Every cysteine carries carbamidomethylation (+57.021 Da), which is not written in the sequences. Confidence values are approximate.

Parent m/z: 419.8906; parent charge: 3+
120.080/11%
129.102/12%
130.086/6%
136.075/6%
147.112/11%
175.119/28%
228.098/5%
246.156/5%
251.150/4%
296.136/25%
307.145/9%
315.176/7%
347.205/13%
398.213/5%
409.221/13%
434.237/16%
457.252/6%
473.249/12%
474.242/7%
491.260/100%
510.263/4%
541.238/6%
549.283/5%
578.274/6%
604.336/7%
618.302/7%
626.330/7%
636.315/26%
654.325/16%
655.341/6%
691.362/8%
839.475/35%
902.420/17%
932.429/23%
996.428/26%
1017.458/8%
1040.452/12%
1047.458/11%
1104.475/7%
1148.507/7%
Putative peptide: TGHLTGSIGSTAR, 0.99
PTMs: none
Elemental formula: C51H88N18O19
Precursor error: +2.1 ppm
Bonds covered: 10 of 12
Observed mass: 1256.650 Da
Order not shown by the fragments: T1-H3
Peak identities:
120.080/11% <?>
129.102/12% <?>
130.086/6% <?>
136.075/6% <?>
147.112/11% <?>
175.119/28% <y1>
228.098/5% <?>
246.156/5% <y2>
251.150/4% <internal HL>
296.136/25% <b3>
307.145/9% <?>
315.176/7% <?>
347.205/13% <y3>
398.213/5% <?>
409.221/13% <b4>
434.237/16% <y4>
457.252/6% <?>
473.249/12% <y5-H2O>
474.242/7% <?>
491.260/100% <y5>
510.263/4% <b5>
541.238/6% <?>
549.283/5% <b6-H2O>
578.274/6% <?>
604.336/7% <y6>
618.302/7% <?>
626.330/7% <a7>
636.315/26% <b7-H2O>
654.325/16% <b7>
655.341/6% <?>
691.362/8% <y7>
839.475/35% <?>
902.420/17% <?>
932.429/23% <?>
996.428/26% <?>
1017.458/8% <?>
1040.452/12% <?>
1047.458/11% <?>
1104.475/7% <?>
1148.507/7% <?>

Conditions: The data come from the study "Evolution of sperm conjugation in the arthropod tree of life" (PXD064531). Conditions of this sample: organism: Cuerna striata; material: spermatostyles (pooled from several males); extract: SDS-PAGE gel slice, in-gel tryptic digest; fraction: gel slice 3. Digest: trypsin. Measurements were performed with Orbitrap Fusion Lumos as the instrument.